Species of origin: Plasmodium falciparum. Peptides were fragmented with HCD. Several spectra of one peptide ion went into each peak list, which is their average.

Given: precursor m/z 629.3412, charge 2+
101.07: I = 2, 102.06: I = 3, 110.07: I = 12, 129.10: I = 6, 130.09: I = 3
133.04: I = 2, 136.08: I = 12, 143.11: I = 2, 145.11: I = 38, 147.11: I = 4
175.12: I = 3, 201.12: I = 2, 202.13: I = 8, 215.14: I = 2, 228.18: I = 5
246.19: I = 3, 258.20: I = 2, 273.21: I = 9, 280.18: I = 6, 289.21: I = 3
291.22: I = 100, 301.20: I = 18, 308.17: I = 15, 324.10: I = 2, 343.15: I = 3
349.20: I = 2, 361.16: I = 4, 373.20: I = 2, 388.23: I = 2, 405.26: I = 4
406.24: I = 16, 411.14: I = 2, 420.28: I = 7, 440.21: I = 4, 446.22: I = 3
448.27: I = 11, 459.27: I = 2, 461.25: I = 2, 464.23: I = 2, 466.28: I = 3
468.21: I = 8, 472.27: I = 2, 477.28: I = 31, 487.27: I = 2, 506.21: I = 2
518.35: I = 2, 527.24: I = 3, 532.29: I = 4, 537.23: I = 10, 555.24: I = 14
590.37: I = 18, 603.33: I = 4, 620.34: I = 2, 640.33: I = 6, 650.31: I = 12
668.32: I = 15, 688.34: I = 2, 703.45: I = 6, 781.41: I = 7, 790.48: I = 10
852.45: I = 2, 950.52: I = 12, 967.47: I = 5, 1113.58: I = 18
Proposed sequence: (itraq4)-YC(cam)SLIADK(itraq4) (prob. 99%)
PTMs: an iTRAQ 4-plex tag on the N-terminus, carbamidomethylation on C2 and an iTRAQ 4-plex tag on K8; Chemical formula: C50[13C]6H92N12[15N]2O16S; Monoisotopic mass: 1256.6678 Da; Share of listed intensity explained: 71%; Residues the ladder does not order: none
Peaks accounted for:
y1	291.22
y2	406.24
y3	477.28
y4	590.37
y5	703.45
y6	790.48
y7	950.52
b1	308.17
b2	468.21
b3	555.24
b4	668.32
b5	781.41
b6	852.45
b7	967.47
y1-H2O	273.21
y2-H2O	388.23
y3-H2O	459.27
b3-H2O	537.23
b4-H2O	650.31
a1	280.18
a2	440.21
a3	527.24
a4	640.33
parent-H2O++	620.34
int(SL)	201.12
int(C(cam)SL-H2O)	343.15
int(C(cam)SL)	361.16
imm. C(cam)	133.04
imm. Y	136.08
cleaved tag	145.11